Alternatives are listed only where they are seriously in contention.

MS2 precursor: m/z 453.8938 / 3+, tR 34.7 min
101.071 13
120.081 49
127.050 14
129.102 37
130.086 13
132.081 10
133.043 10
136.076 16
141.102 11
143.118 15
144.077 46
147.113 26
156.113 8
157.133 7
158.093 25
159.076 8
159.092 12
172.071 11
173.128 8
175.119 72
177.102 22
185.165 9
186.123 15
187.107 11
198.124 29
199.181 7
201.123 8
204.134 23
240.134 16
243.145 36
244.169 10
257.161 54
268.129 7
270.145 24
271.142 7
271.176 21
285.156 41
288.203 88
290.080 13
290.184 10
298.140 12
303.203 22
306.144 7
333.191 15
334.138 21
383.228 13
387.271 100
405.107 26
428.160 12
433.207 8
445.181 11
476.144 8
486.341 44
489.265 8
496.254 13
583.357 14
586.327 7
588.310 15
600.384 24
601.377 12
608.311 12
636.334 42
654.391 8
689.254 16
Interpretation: (cam)-NLC(cam)EDANVVLR
Certainty: leaning
Precursor neutral mass: 1358.660 Da
Fragment ions: y(1) = 175.12, y(2) = 288.20, y(3) = 387.27, y(4) = 486.34, y(5) = 600.38, b(1) = 172.07, b(2) = 285.16, b(3) = 445.18, b(5) = 689.25, y(1)-NH3 = 158.09, y(2)-NH3 = 271.18, y(5)-NH3 = 583.36, y(6)-NH3 = 654.39, b(2)-NH3 = 268.13, b(3)-NH3 = 428.16, a(1) = 144.08, a(2) = 257.16, int. C(cam)E = 290.08, int. C(cam)ED = 405.11, int. C(cam)EDA = 476.14, immonium C(cam) = 133.04

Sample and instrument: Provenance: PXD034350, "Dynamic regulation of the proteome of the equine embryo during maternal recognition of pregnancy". Origin (species): Equus caballus. The sample: material: embryo (conceptus). Enzymatic digestion was performed using trypsin. Instrument and fragmentation method: Q Exactive HF, HCD.